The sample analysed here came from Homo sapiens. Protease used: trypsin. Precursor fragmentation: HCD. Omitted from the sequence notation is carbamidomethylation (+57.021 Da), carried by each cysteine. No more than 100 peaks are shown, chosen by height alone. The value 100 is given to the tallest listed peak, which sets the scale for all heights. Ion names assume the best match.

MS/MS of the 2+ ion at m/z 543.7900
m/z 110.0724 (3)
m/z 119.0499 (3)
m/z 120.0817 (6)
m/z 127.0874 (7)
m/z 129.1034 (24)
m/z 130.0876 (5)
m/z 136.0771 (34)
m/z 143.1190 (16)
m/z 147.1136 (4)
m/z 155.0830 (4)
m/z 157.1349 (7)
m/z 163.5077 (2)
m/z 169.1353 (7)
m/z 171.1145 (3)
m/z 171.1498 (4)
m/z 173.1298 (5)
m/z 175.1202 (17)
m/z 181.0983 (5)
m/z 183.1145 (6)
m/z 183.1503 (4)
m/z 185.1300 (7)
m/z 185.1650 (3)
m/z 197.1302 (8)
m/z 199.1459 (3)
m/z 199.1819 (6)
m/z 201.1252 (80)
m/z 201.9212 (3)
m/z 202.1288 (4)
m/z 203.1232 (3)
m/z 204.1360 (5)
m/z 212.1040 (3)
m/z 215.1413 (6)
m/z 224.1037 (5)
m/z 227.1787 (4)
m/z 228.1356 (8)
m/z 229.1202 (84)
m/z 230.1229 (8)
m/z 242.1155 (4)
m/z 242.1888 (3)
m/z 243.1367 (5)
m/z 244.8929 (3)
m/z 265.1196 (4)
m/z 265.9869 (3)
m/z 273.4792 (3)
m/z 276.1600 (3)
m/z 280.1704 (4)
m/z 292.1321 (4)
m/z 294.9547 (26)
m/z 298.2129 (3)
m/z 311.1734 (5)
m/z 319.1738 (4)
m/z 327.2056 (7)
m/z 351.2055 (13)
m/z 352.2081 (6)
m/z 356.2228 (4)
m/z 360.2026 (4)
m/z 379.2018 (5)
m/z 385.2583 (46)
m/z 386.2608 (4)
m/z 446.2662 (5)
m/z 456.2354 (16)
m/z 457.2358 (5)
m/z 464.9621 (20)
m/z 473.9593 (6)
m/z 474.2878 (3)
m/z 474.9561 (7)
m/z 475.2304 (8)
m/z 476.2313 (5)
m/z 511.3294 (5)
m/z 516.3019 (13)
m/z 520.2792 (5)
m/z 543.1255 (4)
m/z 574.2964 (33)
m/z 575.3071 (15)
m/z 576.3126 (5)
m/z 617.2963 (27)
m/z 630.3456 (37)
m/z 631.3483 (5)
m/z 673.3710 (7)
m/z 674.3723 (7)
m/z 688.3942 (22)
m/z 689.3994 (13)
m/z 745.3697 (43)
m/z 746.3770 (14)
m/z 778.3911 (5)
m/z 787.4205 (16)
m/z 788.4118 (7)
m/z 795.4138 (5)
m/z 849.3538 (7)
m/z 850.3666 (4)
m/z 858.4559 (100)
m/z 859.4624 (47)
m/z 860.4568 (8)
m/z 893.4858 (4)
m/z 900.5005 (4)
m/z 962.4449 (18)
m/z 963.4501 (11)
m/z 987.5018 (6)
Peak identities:
mz,ion
175.1202,y1
385.2583,y3
516.3019,y4
630.3456,y5
745.3697,y6
858.4559,y7
987.5018,y8
229.1202,b2
201.1252,a2
215.1413,int. EL-CO
243.1367,int. EL
202.1288,a2+i
230.1229,b2+i
386.2608,y3+i
631.3483,y5+i
746.3770,y6+i
859.4624,y7+i
Possible identities:
* VELDNMPLR (highly likely, 90%)
Error: +10.6 ppm
Bond coverage: 7 of 8